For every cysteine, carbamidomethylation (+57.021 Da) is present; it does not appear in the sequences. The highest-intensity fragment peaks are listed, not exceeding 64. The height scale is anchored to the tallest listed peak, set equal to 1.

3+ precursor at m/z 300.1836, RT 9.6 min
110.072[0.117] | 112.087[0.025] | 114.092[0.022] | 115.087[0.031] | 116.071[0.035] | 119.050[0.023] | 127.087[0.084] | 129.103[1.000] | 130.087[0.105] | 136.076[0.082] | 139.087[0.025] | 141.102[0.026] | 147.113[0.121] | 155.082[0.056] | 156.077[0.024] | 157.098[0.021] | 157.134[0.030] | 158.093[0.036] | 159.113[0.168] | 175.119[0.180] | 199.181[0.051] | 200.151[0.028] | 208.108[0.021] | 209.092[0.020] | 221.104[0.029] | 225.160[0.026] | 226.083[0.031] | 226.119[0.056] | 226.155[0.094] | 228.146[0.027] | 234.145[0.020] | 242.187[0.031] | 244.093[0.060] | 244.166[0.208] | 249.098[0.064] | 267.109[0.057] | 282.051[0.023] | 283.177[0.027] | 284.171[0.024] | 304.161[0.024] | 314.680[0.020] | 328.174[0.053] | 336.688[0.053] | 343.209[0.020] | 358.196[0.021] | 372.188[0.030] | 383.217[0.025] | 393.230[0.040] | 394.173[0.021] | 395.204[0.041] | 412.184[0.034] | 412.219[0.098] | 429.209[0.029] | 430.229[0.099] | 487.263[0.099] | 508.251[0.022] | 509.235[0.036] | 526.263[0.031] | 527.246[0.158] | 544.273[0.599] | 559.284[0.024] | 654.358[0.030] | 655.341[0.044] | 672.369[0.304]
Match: ILKNEGPK (0.99)
Modified residues: none; Theoretical neutral mass: 897.5284 Da; Precursor mass error: +0.7 ppm; Cleavages seen: 6 of 7; Protein: Tricarboxylate transport protein, mitochondrial (Slc25a1, Q8JZU2); Location: 266-273; Observed mass: 897.529 Da
Fragment ions: 147.11 = y1 | 244.17 = y2 | 430.23 = y4 | 544.27 = y5 | 672.37 = y6 | 336.69 = y6²⁺ | 393.23 = y7²⁺ | 129.10 = y1-H2O | 130.09 = y1-NH3 | 283.18 = y3-H2O | 412.22 = y4-H2O | 526.26 = y5-H2O | 527.25 = y5-NH3 | 654.36 = y6-H2O | 655.34 = y6-NH3 | 328.17 = y6-NH3²⁺ | 226.16 = b4-H2O²⁺ | 199.18 = a2 | 127.09 = internal-GP-CO | 155.08 = internal-GP | 226.08 = internal-NE-H2O | 242.19 = internal-LK | 244.09 = internal-NE | 372.19 = internal-KNE | 429.21 = internal-KNEG

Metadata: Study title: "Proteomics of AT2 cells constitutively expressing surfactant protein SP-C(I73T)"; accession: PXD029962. The sample comes from Mus musculus. Sample details: strain: C57BL/6J; material: isolated lung alveolar type 2 cells; genotype: Sftpc I73T knock-in with Emc3 deletion in AT2 cells (I73T/CreERT;Emc3 flox/flox). The protease used was trypsin. Spectra were recorded on Q Exactive HF using HCD fragmentation.